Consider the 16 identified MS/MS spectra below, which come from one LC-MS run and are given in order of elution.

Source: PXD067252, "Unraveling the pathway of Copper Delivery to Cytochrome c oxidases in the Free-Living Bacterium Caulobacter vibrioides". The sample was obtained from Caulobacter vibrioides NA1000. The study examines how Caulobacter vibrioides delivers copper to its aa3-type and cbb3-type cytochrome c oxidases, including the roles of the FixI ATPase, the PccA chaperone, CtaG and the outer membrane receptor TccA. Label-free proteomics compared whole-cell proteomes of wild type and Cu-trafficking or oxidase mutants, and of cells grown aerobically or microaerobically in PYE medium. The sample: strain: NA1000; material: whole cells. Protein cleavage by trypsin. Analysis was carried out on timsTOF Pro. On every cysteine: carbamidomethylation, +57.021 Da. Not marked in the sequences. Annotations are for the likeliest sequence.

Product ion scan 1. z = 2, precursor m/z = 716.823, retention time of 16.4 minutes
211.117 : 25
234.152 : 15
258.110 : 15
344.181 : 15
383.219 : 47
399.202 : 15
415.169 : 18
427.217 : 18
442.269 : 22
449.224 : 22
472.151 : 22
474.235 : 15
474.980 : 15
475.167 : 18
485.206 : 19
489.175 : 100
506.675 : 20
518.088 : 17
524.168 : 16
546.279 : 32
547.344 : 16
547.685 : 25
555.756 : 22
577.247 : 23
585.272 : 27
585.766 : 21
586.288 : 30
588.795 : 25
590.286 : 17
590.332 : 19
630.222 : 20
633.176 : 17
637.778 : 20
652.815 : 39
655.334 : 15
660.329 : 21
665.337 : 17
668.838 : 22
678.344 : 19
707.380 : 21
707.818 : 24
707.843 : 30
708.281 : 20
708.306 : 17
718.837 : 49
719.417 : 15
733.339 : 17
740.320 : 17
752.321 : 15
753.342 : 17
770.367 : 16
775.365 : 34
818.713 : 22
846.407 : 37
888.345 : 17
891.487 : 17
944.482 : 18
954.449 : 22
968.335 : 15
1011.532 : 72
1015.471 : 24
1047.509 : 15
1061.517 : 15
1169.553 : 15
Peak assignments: {"y3": 383.219, "y4": 546.279, "y5": 660.329, "y8": 944.482, "y10-H2O": 1169.553, "b4-NH3": 472.151, "prec-H2O++": 707.818, "internal VANN": 399.202}
Assignment: MNQDVANNYHAR
Confidence: 0.90
Next best: -
Elemental formula: C58H89N21O20S
Explained intensity: 13%
Cleavages seen: 4 of 11
Protein: AraC-family transcriptional regulator (CCNA_02611, A0A0H3CCK2)
Residues: 3-14

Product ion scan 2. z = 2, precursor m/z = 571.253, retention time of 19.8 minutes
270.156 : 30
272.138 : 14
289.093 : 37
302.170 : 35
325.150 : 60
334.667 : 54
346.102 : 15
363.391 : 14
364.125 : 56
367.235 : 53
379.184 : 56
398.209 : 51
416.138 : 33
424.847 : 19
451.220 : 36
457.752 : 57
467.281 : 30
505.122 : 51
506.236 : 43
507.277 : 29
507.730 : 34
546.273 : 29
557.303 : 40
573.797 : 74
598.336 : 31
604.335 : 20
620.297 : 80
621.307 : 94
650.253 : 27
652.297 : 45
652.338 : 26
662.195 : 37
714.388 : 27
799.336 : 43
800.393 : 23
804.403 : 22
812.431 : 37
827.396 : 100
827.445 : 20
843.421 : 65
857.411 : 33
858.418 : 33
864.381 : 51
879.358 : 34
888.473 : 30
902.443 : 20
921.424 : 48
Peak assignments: {"y5": 621.307, "y7": 864.381, "y8": 921.424, "y5-CH4SO": 557.303, "y7-CH4SO": 800.393, "y8-CH4SO": 857.411, "y8-CH4SO 13C": 858.418}
Assignment: GYGDQDLAM[Oxidation]R
Confidence: 0.90
Next best: -
Elemental formula: C46H72N14O18S
Explained intensity: 17%
Cleavages seen: 3 of 9
Protein: Soluble lytic murein transglycosylase SdpA (sdpA, A0A0H3C7P1)
Residues: 487-496

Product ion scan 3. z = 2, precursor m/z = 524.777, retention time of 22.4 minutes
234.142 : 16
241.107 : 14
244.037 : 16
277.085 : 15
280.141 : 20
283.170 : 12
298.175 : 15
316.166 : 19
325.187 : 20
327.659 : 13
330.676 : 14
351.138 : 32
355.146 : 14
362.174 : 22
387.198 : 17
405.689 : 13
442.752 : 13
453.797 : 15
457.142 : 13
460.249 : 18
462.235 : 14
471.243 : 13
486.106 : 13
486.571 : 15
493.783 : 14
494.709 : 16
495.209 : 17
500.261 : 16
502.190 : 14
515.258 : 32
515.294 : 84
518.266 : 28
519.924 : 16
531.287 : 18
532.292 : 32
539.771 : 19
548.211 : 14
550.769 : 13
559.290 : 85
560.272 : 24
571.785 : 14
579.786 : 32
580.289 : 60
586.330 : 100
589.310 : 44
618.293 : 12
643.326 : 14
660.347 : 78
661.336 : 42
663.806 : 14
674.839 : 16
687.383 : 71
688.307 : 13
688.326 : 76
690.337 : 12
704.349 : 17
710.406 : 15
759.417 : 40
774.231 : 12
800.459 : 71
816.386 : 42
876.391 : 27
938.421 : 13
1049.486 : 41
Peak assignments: {"y5": 515.294, "y6": 586.330, "y7": 687.383, "y8": 800.459, "b3": 362.174, "b3-CH4SO": 298.175}
Assignment: M[Oxidation]TITAPVSGR
Confidence: 0.90
Next best: -
Elemental formula: C43H77N13O15S
Explained intensity: 21%
Cleavages seen: 4 of 9
Protein: RND family efflux transporter, MFP subunit (CCNA_03300, A0A0H3CC02)
Residues: 180-189
Another precursor seems to contribute: TRETAEQVAAHFSK, 3+, precursor 525.60. Ions: y2 234.142, b3 387.198, y5 589.310, y6 660.347, b6 688.326, y7 759.417, b7 816.386

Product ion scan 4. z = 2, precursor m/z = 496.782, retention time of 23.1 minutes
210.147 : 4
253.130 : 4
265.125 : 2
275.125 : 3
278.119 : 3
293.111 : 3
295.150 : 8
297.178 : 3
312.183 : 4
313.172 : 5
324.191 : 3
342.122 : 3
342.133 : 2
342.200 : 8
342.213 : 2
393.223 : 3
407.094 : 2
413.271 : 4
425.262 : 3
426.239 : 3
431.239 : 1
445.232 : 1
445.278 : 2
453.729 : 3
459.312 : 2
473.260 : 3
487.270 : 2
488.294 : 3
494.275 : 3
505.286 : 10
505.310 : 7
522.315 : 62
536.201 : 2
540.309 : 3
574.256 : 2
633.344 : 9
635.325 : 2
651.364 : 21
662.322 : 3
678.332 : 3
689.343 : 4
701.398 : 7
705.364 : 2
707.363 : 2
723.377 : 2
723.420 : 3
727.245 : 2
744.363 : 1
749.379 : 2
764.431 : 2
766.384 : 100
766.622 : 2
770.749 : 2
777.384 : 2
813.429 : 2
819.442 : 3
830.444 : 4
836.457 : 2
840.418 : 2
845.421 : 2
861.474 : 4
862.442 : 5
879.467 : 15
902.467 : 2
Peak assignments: {"y3": 425.262, "y4": 522.315, "y5": 651.364, "y6": 766.384, "y7": 879.467, "b3": 342.200, "y2-NH3": 295.150, "y4-NH3": 505.286, "y5-H2O": 633.344, "y7-NH3": 862.442, "b3-H2O": 324.191}
Assignment: LIDEPLHR
Confidence: 0.99
Next best: -
Elemental formula: C44H73N13O13
Explained intensity: 63%
Cleavages seen: 5 of 7
Protein: Long-chain-fatty-acid--CoA ligase (CCNA_00192, A0A0H3C3Z8)
Residues: 33-40

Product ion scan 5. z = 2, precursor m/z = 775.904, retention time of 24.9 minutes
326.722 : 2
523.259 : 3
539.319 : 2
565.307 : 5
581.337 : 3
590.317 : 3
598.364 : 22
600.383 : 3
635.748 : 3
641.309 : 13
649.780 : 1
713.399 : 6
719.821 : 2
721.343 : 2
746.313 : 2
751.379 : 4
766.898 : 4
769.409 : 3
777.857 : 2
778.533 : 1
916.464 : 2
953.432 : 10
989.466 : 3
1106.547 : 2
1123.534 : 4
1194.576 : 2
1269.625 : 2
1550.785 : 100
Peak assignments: {"y6": 598.364, "y7": 713.399, "y11": 1123.534, "y12": 1194.576, "y13++": 641.309, "b6": 565.307, "b10": 953.432, "y6-NH3": 581.337, "prec-H2O++": 766.898, "prec": 1550.785}
Assignment: IGVSAHASDDPVGVAR
Confidence: 0.90
Next best: -
Elemental formula: C65H107N21O23
Explained intensity: 80%
Cleavages seen: 6 of 15
Protein: Bifunctional regulator KidO (kidO, A0A0H3CDS3)
Residues: 139-154

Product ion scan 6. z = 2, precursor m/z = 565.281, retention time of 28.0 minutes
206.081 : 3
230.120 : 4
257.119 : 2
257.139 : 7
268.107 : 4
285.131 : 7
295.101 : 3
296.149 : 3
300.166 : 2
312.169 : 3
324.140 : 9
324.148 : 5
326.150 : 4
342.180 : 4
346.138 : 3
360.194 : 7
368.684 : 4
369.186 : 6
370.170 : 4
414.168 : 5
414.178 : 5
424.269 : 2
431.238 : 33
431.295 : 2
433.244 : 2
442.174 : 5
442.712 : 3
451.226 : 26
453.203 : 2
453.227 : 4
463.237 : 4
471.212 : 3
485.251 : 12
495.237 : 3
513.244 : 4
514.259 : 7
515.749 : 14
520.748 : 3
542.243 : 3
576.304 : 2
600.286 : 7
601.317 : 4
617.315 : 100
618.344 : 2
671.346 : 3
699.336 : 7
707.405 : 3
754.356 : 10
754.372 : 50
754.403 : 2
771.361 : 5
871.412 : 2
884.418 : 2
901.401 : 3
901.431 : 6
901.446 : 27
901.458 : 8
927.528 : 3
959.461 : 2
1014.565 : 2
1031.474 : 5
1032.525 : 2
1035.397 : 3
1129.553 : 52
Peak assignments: {"y4": 360.194, "y5": 431.238, "y6": 617.315, "y7": 754.372, "y8": 901.446, "y8++": 451.226, "y9++": 515.749, "b4": 513.244, "b5": 699.336, "b8": 884.418, "b8++": 442.712, "y6-NH3": 600.286, "b4-H2O": 495.237, "a4": 485.251, "prec": 1129.553, "internal HW-CO": 296.149, "internal HW": 324.148, "internal EFH": 414.178, "internal FHW": 471.212}
Assignment: VEFHWAGGAR
Confidence: 0.99
Next best: -
Elemental formula: C52H72N16O13
Explained intensity: 68%
Cleavages seen: 7 of 9
Protein: Endoglucanase H (CCNA_02137, A0A0H3C9N9)
Residues: 50-59

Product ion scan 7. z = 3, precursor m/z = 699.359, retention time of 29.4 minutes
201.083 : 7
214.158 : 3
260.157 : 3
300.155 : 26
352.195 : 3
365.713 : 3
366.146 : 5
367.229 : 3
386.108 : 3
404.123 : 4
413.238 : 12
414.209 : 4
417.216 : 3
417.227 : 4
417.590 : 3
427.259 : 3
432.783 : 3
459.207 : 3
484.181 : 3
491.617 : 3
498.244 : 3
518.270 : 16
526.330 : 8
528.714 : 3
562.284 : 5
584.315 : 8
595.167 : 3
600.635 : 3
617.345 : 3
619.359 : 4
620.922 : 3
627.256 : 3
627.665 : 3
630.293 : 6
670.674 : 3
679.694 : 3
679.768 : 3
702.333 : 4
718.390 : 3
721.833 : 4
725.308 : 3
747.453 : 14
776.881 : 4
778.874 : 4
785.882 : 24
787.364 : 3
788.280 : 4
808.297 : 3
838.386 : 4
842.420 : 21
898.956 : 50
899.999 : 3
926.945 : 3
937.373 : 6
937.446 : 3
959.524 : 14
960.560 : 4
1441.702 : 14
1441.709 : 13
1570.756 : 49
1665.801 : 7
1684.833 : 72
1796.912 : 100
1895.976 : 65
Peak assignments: {"y6": 747.453, "y8": 959.524, "y10++": 584.315, "y12": 1441.702, "y13": 1570.756, "y13++": 785.882, "y14++": 842.420, "y15": 1796.912, "y15++": 898.956, "y16": 1895.976, "b2": 201.083, "b3": 300.155, "b4": 413.238, "b5": 526.330, "y6-NH3++": 365.713, "y13-H2O++": 776.881, "y14-H2O": 1665.801, "internal ENC": 404.123, "internal YRP": 417.227}
Assignment: AEVIIENCAHPDYRPALK
Confidence: 0.90
Next best: -
Elemental formula: C92H146N26O28S
Explained intensity: 65%
Cleavages seen: 8 of 17
Protein: Succinyl-CoA:coenzyme A transferase (CCNA_03840, A0A0H3CG62)
Residues: 460-477

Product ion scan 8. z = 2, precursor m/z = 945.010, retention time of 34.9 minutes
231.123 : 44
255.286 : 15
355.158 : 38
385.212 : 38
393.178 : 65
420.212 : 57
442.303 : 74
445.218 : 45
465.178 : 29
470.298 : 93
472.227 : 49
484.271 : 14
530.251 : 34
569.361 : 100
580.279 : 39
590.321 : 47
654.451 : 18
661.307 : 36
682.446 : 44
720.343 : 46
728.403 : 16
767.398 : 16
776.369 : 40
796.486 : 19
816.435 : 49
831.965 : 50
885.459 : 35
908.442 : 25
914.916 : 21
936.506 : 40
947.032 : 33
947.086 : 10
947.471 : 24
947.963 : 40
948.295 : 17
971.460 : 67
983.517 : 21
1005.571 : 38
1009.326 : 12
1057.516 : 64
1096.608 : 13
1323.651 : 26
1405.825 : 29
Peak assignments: {"y4": 420.212, "y6": 590.321, "y8": 776.369, "b4": 470.298, "b5": 569.361, "b6": 682.446, "b7": 796.486, "b9-NH3": 983.517, "b10-NH3": 1096.608, "a4": 442.303, "a6": 654.451, "prec-NH3++": 936.506}
Assignment: LDKIVLNM[Oxidation]GIGEAVADSK
Confidence: 0.90
Next best: -
Elemental formula: C81H141N21O28S
Explained intensity: 35%
Cleavages seen: 7 of 17
Protein: Large ribosomal subunit protein uL5 (rplE, B8H4E6)
Residues: 37-54

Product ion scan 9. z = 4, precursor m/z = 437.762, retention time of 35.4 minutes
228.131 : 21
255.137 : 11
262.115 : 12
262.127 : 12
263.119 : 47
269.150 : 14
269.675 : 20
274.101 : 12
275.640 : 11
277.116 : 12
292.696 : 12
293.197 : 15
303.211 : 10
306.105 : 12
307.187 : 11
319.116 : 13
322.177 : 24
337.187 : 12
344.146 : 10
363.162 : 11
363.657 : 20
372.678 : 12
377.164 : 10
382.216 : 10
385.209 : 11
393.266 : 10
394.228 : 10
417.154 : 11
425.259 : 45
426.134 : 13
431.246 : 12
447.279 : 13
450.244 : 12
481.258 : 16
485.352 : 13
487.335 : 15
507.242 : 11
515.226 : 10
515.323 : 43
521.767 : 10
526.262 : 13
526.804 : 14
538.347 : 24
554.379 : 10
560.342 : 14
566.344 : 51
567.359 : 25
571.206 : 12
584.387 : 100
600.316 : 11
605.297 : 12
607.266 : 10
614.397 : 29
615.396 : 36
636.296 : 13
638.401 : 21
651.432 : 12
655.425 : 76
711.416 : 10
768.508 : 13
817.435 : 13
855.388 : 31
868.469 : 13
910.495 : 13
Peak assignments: {"y2": 303.211, "y4": 487.335, "y5": 584.387, "y5++": 292.696, "y6": 655.425, "y7": 768.508, "b4": 382.216, "b6": 566.344, "y5-NH3": 567.359, "y6-NH3": 638.401, "a6": 538.347, "internal LDD": 344.146}
Assignment: AGRPALLDDAIAPALKR
Confidence: 0.90
Next best: -
Elemental formula: C77H134N24O22
Explained intensity: 31%
Cleavages seen: 7 of 16
Protein: NrtR DNA-binding winged helix domain-containing protein (CCNA_01517, A0A0H3C851)
Residues: 151-167

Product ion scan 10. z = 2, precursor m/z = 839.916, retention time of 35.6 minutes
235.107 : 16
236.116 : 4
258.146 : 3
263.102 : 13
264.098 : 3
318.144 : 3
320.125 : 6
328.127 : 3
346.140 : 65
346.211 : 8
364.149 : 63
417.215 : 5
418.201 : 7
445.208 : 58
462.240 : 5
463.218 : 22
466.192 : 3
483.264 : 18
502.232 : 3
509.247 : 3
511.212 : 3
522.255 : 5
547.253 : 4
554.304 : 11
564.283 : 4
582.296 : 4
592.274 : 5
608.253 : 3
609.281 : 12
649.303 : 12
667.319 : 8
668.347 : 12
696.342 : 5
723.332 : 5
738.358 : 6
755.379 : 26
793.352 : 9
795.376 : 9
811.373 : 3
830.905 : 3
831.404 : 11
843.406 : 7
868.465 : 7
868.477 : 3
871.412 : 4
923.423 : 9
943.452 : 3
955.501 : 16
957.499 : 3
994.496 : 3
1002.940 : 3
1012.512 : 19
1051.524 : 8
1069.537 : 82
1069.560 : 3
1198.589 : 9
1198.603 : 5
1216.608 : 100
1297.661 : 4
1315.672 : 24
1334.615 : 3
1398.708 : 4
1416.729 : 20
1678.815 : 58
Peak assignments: {"y3": 346.211, "y4": 483.264, "y5": 554.304, "y6": 668.347, "y7": 755.379, "y8": 868.465, "y9": 955.501, "y10": 1012.512, "y11": 1069.537, "y12": 1216.608, "y13": 1315.672, "y14": 1416.729, "b2": 263.102, "b3": 364.149, "b4": 463.218, "b6": 667.319, "b8": 811.373, "y2-NH3": 258.146, "y7-NH3": 738.358, "y10-H2O": 994.496, "y11-H2O": 1051.524, "y12-H2O": 1198.603, "y13-H2O": 1297.661, "y14-H2O": 1398.708, "b3-H2O": 346.140, "b4-H2O": 445.208, "b5-H2O": 592.274, "b6-H2O": 649.303, "b8-H2O": 793.352, "a2": 235.107, "prec-H2O++": 830.905, "prec-NH3++": 831.404, "prec": 1678.815}
Assignment: DFTVFGGSLSNAHAQK
Confidence: 0.99
Next best: -
Elemental formula: C74H111N21O24
Explained intensity: 83%
Cleavages seen: 12 of 15
Protein: Propionyl-CoA carboxylase beta chain (CCNA_02054, A0A0H3CB02)
Residues: 92-107

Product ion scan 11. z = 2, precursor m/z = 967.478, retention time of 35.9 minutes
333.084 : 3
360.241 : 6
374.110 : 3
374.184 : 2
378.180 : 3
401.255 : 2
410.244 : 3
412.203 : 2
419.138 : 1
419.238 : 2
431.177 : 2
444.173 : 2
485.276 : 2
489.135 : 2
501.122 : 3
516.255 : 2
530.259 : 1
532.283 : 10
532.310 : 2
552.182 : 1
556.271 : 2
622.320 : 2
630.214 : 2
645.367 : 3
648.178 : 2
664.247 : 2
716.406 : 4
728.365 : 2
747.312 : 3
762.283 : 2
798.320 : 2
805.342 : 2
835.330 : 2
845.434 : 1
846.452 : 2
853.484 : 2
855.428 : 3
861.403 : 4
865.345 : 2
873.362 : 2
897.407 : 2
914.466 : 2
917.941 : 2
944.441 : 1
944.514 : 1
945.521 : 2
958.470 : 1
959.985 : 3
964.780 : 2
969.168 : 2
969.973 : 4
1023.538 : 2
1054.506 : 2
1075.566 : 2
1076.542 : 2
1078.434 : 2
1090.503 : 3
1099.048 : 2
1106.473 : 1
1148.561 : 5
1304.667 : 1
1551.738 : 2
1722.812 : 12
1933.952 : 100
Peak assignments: {"y3": 360.241, "y5": 532.283, "y6": 645.367, "y7": 716.406, "y8": 845.434, "y9": 944.514, "y10": 1075.566, "y16++": 861.403, "y17++": 917.941, "prec-H2O++": 958.470, "prec": 1933.952}
Assignment: VINGCSDLMVEALGDKGR
Confidence: 0.90
Next best: -
Elemental formula: C79H136N24O28S2
Explained intensity: 53%
Cleavages seen: 9 of 17
Protein: Endoribonuclease L-PSP (CCNA_02241, A0A0H3CA66)
Residues: 112-129

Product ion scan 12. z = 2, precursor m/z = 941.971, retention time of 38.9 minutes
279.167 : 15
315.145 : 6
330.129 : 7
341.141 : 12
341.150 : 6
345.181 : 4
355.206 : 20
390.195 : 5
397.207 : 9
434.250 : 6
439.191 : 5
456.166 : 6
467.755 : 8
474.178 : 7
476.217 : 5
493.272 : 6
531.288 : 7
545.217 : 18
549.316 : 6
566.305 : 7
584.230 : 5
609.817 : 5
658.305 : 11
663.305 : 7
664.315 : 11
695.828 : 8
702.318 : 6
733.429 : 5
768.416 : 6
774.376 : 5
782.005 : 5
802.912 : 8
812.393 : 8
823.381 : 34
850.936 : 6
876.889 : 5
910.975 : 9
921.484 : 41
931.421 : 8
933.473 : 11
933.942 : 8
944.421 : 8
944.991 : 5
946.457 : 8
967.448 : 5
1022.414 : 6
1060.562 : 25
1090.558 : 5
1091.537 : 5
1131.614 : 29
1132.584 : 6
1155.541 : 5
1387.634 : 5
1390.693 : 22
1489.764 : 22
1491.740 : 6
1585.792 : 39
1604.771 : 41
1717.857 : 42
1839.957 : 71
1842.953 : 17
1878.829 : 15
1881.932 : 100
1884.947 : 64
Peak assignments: {"y2": 279.167, "y4": 493.272, "y8": 823.381, "y11": 1090.558, "b3": 355.206, "b5": 549.316, "b10": 1060.562, "b11": 1131.614, "b11++": 566.305, "b12++": 609.817, "b14": 1390.693, "b15": 1489.764, "b16": 1604.771, "b17": 1717.857, "b4-H2O": 434.250, "prec-NH3++": 933.473, "internal DVD": 330.129}
Assignment: RPTPPPM[Oxidation]PAVASGDVDLF
Confidence: 0.99
Next best: -
Elemental formula: C84H131N21O26S
Explained intensity: 33%
Cleavages seen: 10 of 17
Protein: Probable chemoreceptor glutamine deamidase CheD (cheD, B8GZ98)
Residues: 170-187

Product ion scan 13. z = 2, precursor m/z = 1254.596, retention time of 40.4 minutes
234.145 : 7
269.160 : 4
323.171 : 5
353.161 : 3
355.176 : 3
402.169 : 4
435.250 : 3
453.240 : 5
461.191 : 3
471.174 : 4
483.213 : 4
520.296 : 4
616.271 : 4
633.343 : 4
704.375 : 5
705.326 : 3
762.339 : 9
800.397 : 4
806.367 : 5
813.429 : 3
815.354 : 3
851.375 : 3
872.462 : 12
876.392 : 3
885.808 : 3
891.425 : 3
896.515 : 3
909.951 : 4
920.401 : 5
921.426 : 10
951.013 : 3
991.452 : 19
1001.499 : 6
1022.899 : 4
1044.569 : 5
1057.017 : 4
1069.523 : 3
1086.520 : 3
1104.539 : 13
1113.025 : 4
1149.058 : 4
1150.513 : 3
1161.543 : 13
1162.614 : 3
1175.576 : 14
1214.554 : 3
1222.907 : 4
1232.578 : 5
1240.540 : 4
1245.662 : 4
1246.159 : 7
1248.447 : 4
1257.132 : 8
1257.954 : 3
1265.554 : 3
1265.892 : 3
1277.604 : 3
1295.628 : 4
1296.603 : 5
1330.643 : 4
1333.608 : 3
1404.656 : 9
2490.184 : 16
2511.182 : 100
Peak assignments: {"y2": 234.145, "y5": 633.343, "y6": 704.375, "y8": 872.462, "y9": 1001.499, "y10": 1161.543, "y11": 1232.578, "y12": 1333.608, "y13": 1404.656, "b8": 762.339, "b10": 920.401, "b11": 991.452, "b12": 1104.539, "b13": 1175.576, "y11-H2O": 1214.554, "b6-NH3": 483.213, "b12-H2O": 1086.520, "b15-NH3": 1330.643}
Assignment: GGVASQDFSAAIATACEPAANVWSK
Confidence: 0.99
Next best: -
Elemental formula: C108H166N30O37S
Explained intensity: 32%
Cleavages seen: 12 of 24
Protein: Chromosomal replication initiator protein DnaA (dnaA, B8GWW5)
Residues: 5-29

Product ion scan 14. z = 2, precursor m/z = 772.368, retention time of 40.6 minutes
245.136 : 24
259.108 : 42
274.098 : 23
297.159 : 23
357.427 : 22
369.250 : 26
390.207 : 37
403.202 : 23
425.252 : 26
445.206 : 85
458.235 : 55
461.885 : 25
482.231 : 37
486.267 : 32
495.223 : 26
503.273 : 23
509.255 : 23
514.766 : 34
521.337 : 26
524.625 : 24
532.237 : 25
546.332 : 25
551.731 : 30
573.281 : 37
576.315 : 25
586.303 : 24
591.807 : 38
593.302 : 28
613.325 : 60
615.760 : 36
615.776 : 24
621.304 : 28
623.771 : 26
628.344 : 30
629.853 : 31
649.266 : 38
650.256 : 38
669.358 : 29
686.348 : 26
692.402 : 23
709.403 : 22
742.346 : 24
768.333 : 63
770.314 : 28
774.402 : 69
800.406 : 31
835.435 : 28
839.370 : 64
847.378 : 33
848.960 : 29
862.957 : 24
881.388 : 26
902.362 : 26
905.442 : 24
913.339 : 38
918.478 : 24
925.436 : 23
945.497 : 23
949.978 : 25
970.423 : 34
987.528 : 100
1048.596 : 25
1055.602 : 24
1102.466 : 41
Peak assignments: {"y4": 458.235, "y5": 621.304, "y6": 768.333, "y7": 839.370, "y8": 970.423, "y10++": 623.771, "b8-H2O": 905.442}
Assignment: AILFEMAM[Oxidation]YPGER
Confidence: 0.90
Next best: -
Elemental formula: C69H106N16O20S2
Explained intensity: 14%
Cleavages seen: 6 of 12
Protein: Xaa-pro dipeptidyl-peptidase (CCNA_02237, A0A0H3CBJ5)
Residues: 698-710

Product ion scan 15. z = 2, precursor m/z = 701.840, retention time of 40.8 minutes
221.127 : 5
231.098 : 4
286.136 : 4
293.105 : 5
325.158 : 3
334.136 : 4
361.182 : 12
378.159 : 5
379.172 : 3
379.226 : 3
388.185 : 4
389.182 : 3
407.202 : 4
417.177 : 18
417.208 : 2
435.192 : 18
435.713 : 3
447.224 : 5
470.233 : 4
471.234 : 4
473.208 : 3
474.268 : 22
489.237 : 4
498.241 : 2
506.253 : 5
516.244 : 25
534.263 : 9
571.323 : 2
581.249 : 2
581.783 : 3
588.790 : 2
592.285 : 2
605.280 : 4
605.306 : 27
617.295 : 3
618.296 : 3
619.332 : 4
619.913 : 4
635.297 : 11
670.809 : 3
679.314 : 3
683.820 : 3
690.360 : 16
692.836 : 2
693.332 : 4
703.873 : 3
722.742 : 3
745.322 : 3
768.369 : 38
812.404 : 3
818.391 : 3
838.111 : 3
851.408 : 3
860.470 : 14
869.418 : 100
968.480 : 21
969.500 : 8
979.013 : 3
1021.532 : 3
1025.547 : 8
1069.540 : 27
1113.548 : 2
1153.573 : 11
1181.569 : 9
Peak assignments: {"y3": 361.182, "y4": 474.268, "y5": 605.306, "y6": 768.369, "y7": 869.418, "y8": 968.480, "y9": 1069.540, "b3": 334.136, "b4": 435.192, "b5": 534.263, "b6": 635.297, "y7-H2O": 851.408, "y10-NH3": 1181.569, "b4-H2O": 417.177, "b5-H2O": 516.244, "b6-H2O": 617.295, "prec-H2O++": 692.836, "prec-NH3++": 693.332, "internal ET": 231.098}
Assignment: GFETVTYMLEGR
Confidence: 0.99
Next best: -
Elemental formula: C62H95N15O20S
Explained intensity: 66%
Cleavages seen: 7 of 11
Protein: Pirin-like protein CC_0481 (CC_0481, P58112)
Residues: 63-74

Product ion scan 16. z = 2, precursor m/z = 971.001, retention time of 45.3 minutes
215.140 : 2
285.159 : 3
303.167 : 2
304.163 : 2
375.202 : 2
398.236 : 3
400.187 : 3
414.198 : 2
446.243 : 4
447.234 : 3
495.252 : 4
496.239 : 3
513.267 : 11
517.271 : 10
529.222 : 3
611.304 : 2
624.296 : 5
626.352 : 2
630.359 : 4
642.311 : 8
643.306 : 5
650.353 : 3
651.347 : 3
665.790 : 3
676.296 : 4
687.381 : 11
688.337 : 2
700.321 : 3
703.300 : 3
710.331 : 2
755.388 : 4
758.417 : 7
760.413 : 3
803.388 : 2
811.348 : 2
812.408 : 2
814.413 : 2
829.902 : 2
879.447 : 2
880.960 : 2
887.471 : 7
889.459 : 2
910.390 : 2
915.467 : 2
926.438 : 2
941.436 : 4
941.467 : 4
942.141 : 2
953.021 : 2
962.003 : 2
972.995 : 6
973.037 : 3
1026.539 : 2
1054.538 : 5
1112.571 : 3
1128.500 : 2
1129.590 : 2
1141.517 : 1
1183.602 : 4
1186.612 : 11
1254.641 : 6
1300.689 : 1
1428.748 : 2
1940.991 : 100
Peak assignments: {"y2": 304.163, "y3": 375.202, "y4": 446.243, "y5": 517.271, "y6": 630.359, "y7": 687.381, "y8": 758.417, "y9": 887.471, "y11": 1129.590, "y12": 1186.612, "y13++": 650.353, "y14": 1428.748, "b4": 398.236, "b5": 513.267, "b6": 642.311, "b7": 755.388, "b8": 812.408, "b9": 941.467, "b10": 1054.538, "b11": 1183.602, "b12": 1254.641, "y11-NH3": 1112.571, "b5-H2O": 495.252, "b5-NH3": 496.239, "b6-H2O": 624.296, "prec-H2O++": 962.003, "prec": 1940.991, "internal AVN": 285.159, "internal AVND": 400.187}
Assignment: IAVNDELGELEAGLAAAER
Confidence: 0.99
Next best: -
Elemental formula: C82H137N23O31
Explained intensity: 73%
Cleavages seen: 14 of 18
Protein: Ribosomal RNA small subunit methyltransferase H (rsmH, B8H0A2)
Residues: 202-220